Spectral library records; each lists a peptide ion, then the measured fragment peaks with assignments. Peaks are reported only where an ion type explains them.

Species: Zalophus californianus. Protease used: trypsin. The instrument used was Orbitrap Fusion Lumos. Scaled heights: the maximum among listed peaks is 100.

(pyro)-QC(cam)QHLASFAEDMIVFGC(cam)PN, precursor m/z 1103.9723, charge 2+
```text
104.053 : 3 imm M
110.072 : 4 imm H
120.081 : 6 imm F
133.043 : 9 imm C(cam)
133.061 : 5 y1
205.098 : 1 int. FG
212.104 : 1 y2-H2O
213.088 : 9 y2-NH3
218.061 : 2 int. GC(cam)
219.150 : 3 int. VF-CO
230.115 : 100 y2
245.079 : 1 int. ED
247.145 : 3 int. VF
258.091 : 1 int. C(cam)P
304.169 : 2 int. VFG
316.116 : 3 int. AED
365.130 : 8 int. FGC(cam)
372.136 : 3 a3
373.122 : 1 y3-NH3
390.146 : 9 y3
447.165 : 1 y4
463.186 : 1 int. FAED
464.198 : 2 int. VFGC(cam)
509.195 : 12 a4
513.729 : 2 b9(2+)
537.191 : 31 b4
594.236 : 3 y5
622.280 : 9 a5
650.274 : 26 b5
693.310 : 2 y6
721.312 : 29 b6
780.346 : 1 a7
790.333 : 11 b7-H2O
808.344 : 10 b7
909.406 : 2 b16(2+)
927.420 : 3 a8
937.403 : 12 b8-H2O
955.412 : 6 b8
1026.450 : 10 b9
1155.493 : 7 b10
1252.508 : 2 b11-H2O
1253.507 : 2 b11-H2O iso1
1270.518 : 31 b11
1373.560 : 3 a12
1383.560 : 1 b12-H2O
1384.560 : 1 b12-H2O iso1
1401.558 : 16 b12
1486.650 : 2 y13
1514.644 : 8 b13
1613.710 : 3 b14
```
Assignment confidence: secure, 99%